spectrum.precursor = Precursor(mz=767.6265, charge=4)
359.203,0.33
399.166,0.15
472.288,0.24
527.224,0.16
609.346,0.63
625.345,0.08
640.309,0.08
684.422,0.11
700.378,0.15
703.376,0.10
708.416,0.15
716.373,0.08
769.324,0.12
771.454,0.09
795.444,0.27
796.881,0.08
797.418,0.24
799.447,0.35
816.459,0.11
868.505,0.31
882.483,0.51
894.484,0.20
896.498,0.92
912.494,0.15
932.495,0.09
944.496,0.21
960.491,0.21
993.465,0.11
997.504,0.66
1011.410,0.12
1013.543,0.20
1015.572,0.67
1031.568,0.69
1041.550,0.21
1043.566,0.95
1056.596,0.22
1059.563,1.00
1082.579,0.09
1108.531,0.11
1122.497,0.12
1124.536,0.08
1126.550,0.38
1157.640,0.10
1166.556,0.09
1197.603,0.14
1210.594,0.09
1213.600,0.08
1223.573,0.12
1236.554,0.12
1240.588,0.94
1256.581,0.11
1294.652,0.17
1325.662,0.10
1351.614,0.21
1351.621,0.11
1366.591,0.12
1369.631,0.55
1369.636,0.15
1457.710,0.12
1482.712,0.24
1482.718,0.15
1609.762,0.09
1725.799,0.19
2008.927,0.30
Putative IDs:
1) FPDALRPFVPW[+15.9949]DQLENEDSSVHISPR (very low, 30%)
2) FPDALRP[+15.9949]FVPWDQLENEDSSVHISPR (very low, 20%)
3) FP[+15.9949]DALRPFVPWDQLENEDSSVHISPR (very low, 15%)
4) FPDALRPFVP[+15.9949]WDQLENEDSSVHISPR (very low, 10%)
Precursor neutral mass: 3066.477 Da
Identified fragments (top candidate):
359.203,y3
472.288,y4
609.346,y5
700.378,b6
708.416,y6
795.444,y7
796.881,y14-H2O++
882.483,y8
944.496,b8
997.504,y9
1015.572,a9
1043.566,b9
1108.531,y10-H2O
1126.550,y10
1223.573,y11-NH3
1240.588,y11
1325.662,b11-NH3
1351.621,y12-H2O
1369.636,y12
1457.710,b12
1482.718,y13
1725.799,y15

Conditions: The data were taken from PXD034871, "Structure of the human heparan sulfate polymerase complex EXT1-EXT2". This one is from Homo sapiens. Sample conditions: strain: FreeStyle 293-F; material: purified recombinant protein complex (EXT1-EXT2); genotype: co-expression of N-terminally truncated EXT1 and EXT2 (His-tagged, secreted); extract: in-gel trypsin digest. The sample was digested using trypsin. Recorded on Q Exactive.